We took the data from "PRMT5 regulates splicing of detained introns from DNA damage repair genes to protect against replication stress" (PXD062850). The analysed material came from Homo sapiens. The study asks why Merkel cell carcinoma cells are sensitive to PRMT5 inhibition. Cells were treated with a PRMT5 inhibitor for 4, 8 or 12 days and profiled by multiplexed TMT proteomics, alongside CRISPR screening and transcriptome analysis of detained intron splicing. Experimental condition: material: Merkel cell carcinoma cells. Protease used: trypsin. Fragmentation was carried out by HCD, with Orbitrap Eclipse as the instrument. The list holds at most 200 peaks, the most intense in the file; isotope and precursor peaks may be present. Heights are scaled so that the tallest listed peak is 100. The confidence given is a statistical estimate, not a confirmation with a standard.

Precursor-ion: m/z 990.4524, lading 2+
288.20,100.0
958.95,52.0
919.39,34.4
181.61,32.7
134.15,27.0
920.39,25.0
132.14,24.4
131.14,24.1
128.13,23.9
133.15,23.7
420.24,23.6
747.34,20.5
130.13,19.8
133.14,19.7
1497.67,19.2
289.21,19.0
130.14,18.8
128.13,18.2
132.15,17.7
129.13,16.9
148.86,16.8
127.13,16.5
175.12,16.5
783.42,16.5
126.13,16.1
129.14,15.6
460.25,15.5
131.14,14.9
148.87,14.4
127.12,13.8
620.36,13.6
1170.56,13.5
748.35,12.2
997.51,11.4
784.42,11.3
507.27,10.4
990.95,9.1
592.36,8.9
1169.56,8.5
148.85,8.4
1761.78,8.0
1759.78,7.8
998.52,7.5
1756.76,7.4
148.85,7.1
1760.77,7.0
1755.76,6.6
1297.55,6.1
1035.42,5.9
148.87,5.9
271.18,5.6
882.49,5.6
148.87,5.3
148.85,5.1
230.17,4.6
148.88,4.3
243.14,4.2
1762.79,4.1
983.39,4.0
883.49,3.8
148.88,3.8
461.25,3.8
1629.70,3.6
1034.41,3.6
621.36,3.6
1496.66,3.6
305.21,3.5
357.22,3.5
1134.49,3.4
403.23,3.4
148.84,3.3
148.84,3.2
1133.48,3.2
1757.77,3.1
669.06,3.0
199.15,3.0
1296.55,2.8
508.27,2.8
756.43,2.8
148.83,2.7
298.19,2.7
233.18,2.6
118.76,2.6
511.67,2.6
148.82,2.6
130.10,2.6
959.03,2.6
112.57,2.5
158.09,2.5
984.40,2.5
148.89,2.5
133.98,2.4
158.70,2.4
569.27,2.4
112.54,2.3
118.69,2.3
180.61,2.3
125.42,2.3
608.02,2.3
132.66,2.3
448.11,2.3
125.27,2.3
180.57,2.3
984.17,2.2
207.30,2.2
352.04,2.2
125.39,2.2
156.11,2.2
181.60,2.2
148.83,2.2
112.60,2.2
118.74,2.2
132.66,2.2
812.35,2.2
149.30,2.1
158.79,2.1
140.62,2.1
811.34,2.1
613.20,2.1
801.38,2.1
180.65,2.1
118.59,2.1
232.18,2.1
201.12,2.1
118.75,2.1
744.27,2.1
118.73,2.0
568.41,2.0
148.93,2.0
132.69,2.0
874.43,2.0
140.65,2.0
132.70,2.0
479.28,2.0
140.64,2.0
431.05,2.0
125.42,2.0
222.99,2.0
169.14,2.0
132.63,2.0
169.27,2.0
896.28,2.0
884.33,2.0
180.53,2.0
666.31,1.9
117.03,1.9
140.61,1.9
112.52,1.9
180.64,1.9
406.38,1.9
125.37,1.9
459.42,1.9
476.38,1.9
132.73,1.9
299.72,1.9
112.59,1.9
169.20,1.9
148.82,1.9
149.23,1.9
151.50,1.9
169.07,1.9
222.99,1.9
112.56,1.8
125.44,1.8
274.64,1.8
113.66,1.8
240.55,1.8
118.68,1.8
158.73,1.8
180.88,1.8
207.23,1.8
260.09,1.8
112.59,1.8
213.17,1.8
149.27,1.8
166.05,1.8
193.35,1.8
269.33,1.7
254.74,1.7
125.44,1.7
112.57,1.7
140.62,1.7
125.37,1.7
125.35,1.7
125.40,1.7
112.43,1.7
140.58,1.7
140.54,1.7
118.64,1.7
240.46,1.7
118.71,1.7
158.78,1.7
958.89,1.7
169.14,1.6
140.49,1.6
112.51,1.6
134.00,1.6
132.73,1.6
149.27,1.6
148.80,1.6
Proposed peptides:
1. [+304.2071]-DSLYVDGDC[+57.0215]TM[+15.9949]DIR - very strong, 99%
Modifications: a TMTpro tag on the N-terminus, carbamidomethylation on C9 and oxidation on M11; Formula: C75[13C]7H131N19[15N]2O31S2; Theoretical neutral mass: 1978.8937 Da; Backbone bonds with an ion: 10 of 13; From protein: Profilin-2 (PFN2, P35080); Residues: 76-89; Protein's organism: Homo sapiens; Precursor neutral mass: 1978.890 Da
Matched peaks:
tag reporter	126.13
tag reporter	127.12
tag reporter	127.13
tag reporter	128.13
tag reporter	128.13
tag reporter	129.13
tag reporter	129.14
tag reporter	130.13
tag reporter	130.14
tag reporter	131.14
tag reporter	131.14
tag reporter	132.14
tag reporter	132.15
tag reporter	133.14
tag reporter	133.15
tag reporter	134.15
y1-NH3	158.09
y1	175.12
y2-NH3	271.18
y2	288.20
y2+i	289.21
tag ion	305.21
y3	403.23
b1	420.24
int. DGDC[+57.0215]	448.11
a2	479.28
b2	507.27
b2+i	508.27
a3	592.36
b3	620.36
b3+i	621.36
y6-CH4SO	747.34
y6-CH4SO+i	748.35
b4	783.42
b4+i	784.42
y6	811.34
y6+i	812.35
b5	882.49
b5+i	883.49
y8-CH4SO	919.39
y8-CH4SO+i	920.39
y8	983.39
y8+i	984.40
b6	997.51
b6+i	998.52
y9-CH4SO	1034.41
y10-CH4SO	1133.48
y10-CH4SO+i	1134.49
b8	1169.56
y11-CH4SO	1296.55
y13-CH4SO	1496.66